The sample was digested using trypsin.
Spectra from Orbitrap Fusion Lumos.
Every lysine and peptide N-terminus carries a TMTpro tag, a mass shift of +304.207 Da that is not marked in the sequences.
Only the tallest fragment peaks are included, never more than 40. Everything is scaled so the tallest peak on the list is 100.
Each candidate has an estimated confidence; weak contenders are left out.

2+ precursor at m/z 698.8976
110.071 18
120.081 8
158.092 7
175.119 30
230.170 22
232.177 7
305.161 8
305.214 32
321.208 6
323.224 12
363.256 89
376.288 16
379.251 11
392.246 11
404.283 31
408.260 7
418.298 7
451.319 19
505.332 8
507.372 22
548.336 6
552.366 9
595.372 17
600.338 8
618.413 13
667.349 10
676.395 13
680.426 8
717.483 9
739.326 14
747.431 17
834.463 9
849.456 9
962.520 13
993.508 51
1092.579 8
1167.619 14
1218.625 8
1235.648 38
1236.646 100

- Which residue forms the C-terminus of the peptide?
  R (arginine).

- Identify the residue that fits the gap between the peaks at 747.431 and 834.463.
  A difference of 87.032 is observed; it matches serine (S), residue mass 87.032.

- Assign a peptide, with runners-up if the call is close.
  VGSAGASQLFR
Certainty: almost certain
Competing matches: nothing close

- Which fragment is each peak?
  120.08 imm(F); 158.09 y1-NH3; 175.12 y1; 305.16 y2-NH3; 305.21 whole tag; 376.29 a1; 404.28 b1; 548.34 b3; 676.40 b5; 747.43 b6; 834.46 b7; 849.46 y8; 962.52 b8; 993.51 y10

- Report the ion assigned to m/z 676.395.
  m/z 676.395 is due to b5, that is, the first 5 residues (VGSAG), charge 1+.